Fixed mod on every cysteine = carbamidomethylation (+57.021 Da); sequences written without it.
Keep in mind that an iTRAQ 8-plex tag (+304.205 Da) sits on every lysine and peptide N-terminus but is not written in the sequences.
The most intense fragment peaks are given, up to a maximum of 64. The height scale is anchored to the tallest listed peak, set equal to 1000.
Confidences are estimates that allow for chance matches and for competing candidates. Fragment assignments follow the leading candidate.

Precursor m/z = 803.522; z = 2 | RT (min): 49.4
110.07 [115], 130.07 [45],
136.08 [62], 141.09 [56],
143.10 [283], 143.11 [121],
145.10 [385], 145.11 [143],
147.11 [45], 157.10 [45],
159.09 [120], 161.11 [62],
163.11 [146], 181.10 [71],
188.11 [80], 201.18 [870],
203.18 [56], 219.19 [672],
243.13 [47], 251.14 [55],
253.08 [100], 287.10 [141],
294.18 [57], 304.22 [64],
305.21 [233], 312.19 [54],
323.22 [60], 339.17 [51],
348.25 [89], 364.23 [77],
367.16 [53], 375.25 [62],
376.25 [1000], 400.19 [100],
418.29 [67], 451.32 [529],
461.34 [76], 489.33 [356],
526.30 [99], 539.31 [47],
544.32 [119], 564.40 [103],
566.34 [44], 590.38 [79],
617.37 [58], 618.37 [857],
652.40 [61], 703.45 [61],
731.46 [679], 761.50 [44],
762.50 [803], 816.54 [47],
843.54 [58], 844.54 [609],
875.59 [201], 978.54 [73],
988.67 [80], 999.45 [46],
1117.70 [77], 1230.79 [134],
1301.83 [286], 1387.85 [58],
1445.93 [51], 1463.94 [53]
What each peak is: 376.25 b1, 618.37 b3, 762.50 y4, 731.46 b4, 844.54 b5, 451.32 y1, 489.33 b2, 305.21 cleaved tag, 875.59 y5, 1230.79 y8, 564.40 y2, 348.25 a1, 988.67 y6, 590.38 a3, 1117.70 y7, 461.34 a2, 294.18 int LPT-H2O, 312.19 int LPT, 243.13 int IE, 816.54 a5
Best candidate: AIEILPTLK
Match probability: 99%
Formula: C61[13C]14H132N16[15N]2O19
Monoisotopic mass: 1605.0327 Da
Share of listed intensity explained: 53%
Protein match: T-complex protein 1 subunit theta (C7M84_009137, A0A3R7QPD2)
Species: Penaeus vannamei
Neutral mass: 1605.029 Da
Order taken from the database: P6-T7

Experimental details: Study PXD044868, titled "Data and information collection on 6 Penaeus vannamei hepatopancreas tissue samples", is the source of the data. The sample was sourced from Penaeus vannamei. The sample: material: hepatopancreas; treatment: white spot syndrome virus infection; time: 12 h post infection. Digestion protease: trypsin. Spectra were acquired on Q Exactive HF.